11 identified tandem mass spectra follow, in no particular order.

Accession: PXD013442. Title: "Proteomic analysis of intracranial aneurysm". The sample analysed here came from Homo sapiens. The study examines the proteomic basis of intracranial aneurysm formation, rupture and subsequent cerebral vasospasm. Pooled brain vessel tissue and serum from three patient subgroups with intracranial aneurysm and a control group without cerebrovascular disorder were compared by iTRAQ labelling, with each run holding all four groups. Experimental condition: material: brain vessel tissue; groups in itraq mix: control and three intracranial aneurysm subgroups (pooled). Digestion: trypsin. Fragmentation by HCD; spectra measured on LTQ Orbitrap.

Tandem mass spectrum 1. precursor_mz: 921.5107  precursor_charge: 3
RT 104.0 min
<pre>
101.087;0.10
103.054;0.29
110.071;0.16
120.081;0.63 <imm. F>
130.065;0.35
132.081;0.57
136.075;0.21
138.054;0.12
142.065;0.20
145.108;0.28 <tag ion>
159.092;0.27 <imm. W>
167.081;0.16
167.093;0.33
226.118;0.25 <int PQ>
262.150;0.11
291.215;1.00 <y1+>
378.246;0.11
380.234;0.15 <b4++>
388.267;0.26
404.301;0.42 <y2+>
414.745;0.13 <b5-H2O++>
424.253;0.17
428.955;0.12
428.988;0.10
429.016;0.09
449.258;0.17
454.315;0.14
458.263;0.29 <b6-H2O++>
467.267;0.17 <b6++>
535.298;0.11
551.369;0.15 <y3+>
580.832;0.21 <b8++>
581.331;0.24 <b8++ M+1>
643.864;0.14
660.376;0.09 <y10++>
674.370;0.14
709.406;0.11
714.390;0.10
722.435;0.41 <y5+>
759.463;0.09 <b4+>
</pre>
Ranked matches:
  (+144.10)-K(+144.10)VNESSLNWPQLENIGNFIK(+144.10) [probable, 90%]
Error: -0.9 ppm
Explained intensity: 52%
Cleavages seen: 8 of 19
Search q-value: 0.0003

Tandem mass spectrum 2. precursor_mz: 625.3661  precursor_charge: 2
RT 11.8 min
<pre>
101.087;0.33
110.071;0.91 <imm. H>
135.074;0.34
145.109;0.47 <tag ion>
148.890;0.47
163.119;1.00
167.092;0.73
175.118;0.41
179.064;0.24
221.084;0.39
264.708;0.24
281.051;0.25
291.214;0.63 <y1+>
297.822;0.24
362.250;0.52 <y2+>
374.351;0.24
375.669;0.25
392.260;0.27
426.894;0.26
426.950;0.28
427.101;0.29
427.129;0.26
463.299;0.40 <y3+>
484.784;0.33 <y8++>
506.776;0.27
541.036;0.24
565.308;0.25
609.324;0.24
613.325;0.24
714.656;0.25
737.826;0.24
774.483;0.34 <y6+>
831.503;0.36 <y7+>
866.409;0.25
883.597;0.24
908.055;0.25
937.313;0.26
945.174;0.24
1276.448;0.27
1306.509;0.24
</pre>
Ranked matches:
  (+144.10)-HHGPTITAK(+144.10) [secure, 99%]
Error: -0.5 ppm
Explained intensity: 28%
Cleavages seen: 6 of 8
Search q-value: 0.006

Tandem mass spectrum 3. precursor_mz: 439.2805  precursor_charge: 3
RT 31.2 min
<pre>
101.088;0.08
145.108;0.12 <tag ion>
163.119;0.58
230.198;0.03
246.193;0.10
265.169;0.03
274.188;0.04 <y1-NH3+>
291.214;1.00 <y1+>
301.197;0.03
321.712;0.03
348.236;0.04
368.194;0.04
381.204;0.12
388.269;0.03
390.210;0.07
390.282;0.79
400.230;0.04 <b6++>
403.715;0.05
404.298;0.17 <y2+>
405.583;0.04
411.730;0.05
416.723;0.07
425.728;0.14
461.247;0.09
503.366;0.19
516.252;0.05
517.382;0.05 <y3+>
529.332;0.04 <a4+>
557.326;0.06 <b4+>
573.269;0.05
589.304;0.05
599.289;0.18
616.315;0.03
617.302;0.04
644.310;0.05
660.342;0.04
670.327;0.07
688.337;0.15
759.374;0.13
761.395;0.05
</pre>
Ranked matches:
  (+144.10)-RQGALELIK(+144.10) [secure, 99%]
Error: -2.3 ppm
Explained intensity: 30%
Cleavages seen: 4 of 8
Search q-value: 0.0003

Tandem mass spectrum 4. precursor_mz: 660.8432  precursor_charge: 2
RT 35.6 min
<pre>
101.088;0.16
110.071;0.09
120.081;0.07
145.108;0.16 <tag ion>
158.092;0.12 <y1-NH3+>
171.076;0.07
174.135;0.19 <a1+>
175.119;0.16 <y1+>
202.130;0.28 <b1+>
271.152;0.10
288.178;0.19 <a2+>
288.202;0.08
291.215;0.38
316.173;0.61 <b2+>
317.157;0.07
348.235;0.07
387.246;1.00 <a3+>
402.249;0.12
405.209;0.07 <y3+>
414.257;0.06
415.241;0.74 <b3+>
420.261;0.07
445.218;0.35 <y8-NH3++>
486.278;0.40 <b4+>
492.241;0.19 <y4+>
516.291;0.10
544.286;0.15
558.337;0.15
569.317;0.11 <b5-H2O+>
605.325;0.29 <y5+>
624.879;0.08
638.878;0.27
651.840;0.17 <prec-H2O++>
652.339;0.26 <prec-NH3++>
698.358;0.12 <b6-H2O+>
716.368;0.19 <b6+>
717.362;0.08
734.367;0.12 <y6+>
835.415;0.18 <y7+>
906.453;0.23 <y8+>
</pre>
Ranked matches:
  (+144.10)-GNVATEISTER [secure, 99%]
Error: -6.4 ppm
Explained intensity: 74%
Cleavages seen: 9 of 10
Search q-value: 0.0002

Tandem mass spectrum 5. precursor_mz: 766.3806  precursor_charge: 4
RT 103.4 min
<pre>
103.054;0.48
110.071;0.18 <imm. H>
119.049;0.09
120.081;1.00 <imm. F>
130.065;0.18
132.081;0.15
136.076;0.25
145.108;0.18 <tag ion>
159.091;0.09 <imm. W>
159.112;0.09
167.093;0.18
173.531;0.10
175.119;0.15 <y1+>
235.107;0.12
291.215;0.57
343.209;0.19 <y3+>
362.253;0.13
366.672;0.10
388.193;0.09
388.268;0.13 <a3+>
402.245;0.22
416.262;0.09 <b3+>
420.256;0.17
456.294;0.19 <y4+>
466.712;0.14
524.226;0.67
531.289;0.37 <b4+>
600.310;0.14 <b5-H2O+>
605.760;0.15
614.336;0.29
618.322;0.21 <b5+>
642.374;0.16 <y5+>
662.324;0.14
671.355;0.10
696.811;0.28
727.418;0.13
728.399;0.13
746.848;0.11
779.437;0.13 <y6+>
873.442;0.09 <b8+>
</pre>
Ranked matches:
  (+144.10)-TGLDSPTGIDFSDITANSFTVHWIAPR [probable, 90%]
Error: -10.9 ppm
Explained intensity: 40%
Cleavages seen: 9 of 26
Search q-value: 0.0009

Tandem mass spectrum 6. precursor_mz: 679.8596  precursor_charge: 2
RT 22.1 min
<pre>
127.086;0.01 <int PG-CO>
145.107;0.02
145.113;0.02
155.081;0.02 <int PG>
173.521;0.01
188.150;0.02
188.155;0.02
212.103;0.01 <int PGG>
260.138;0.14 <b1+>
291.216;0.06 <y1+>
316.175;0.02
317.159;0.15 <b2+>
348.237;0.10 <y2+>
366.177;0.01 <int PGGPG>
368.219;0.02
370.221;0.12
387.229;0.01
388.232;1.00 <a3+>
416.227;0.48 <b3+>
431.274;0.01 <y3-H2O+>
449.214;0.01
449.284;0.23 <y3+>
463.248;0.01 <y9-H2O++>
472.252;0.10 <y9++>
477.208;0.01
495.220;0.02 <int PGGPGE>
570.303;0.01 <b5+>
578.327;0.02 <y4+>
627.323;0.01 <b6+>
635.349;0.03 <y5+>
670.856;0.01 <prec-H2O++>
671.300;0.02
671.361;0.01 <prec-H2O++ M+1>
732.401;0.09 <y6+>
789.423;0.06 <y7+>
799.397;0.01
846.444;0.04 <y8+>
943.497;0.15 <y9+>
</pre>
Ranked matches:
  (+144.10)-DGVPGGPGETGK(+144.10) [secure, 99%]
Error: -2.6 ppm
Explained intensity: 90%
Cleavages seen: 11 of 11
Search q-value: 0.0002

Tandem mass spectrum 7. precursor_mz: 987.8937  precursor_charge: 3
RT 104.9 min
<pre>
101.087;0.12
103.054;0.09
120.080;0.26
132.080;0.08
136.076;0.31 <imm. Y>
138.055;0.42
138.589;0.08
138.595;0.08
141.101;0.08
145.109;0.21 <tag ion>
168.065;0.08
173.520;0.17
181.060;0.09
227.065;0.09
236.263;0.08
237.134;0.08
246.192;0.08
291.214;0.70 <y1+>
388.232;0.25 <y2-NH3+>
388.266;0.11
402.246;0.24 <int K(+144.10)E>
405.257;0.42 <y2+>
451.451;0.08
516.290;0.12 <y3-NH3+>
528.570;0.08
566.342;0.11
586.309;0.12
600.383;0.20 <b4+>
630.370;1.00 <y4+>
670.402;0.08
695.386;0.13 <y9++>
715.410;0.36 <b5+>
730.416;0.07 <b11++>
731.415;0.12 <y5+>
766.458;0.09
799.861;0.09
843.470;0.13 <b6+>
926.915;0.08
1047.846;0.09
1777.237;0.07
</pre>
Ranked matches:
  (+42.01)-ATLK(+144.10)DQLIYNLLK(+144.10)EEQTPQNK(+144.10) [probable, 90%]
Error: +1.5 ppm
Explained intensity: 60%
Cleavages seen: 9 of 20
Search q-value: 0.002

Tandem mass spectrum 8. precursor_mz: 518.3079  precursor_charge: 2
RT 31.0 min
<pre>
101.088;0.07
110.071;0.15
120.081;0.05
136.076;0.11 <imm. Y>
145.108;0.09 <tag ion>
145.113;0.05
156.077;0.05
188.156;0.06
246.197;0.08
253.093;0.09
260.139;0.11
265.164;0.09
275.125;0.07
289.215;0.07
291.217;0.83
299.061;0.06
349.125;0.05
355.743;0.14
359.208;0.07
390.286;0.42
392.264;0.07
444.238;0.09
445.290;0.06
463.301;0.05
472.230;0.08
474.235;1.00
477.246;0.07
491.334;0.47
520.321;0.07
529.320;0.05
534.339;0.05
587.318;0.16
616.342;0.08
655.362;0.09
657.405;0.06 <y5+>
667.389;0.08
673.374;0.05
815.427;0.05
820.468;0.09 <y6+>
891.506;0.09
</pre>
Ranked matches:
  (+144.10)-AYLQQLR [probable, 90%]
Error: +1.7 ppm
Explained intensity: 6%
Cleavages seen: 2 of 6
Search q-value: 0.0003

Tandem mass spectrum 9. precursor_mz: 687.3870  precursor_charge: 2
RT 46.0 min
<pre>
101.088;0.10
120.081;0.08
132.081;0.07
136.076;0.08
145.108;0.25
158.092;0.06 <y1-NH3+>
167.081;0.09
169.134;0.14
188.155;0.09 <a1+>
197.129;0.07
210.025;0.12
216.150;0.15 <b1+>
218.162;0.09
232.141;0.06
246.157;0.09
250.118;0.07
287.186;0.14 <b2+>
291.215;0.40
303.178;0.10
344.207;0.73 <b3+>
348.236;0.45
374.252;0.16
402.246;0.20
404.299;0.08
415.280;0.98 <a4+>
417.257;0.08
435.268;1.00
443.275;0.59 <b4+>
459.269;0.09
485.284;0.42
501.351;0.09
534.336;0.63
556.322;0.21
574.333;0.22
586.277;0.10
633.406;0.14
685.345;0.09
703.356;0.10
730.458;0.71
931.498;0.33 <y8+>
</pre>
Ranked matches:
  (+144.10)-AAGVPSATITWR [probable, 90%]
Error: +0.7 ppm
Explained intensity: 32%
Cleavages seen: 4 of 11
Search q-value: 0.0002

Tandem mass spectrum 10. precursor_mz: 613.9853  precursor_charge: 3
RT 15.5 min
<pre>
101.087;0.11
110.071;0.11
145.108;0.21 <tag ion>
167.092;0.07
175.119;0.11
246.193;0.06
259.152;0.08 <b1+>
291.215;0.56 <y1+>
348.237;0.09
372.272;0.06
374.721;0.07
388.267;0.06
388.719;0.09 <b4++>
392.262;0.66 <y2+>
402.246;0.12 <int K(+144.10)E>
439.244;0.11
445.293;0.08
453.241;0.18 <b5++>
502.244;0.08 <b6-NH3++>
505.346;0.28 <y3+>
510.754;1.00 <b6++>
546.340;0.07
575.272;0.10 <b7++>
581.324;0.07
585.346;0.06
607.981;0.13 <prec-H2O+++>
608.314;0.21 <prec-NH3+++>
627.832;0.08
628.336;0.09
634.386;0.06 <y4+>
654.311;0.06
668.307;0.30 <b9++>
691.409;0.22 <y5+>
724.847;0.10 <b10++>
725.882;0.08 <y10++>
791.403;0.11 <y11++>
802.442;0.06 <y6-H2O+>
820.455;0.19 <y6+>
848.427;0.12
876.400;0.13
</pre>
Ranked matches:
  (+144.10)-NMNK(+144.10)EDEGEITK(+144.10) [secure, 99%]
Error: -3.7 ppm
Explained intensity: 75%
Cleavages seen: 10 of 11
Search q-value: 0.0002

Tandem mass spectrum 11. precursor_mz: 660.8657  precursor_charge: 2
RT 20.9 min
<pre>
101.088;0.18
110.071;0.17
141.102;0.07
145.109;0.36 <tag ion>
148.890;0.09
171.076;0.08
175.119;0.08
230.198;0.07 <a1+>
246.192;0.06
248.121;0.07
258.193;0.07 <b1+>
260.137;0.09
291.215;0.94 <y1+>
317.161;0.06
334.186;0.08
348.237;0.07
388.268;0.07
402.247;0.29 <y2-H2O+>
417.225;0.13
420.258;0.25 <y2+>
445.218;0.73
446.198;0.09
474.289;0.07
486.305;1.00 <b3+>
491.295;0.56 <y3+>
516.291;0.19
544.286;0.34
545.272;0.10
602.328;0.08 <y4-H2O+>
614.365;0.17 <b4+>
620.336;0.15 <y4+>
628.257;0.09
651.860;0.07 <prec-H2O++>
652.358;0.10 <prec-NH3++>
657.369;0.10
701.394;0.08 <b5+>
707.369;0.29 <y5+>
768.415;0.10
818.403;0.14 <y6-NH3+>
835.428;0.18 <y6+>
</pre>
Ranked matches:
  (+144.10)-ILDQSEAEK(+144.10) [secure, 99%]
Error: -0.6 ppm
Explained intensity: 61%
Cleavages seen: 7 of 8
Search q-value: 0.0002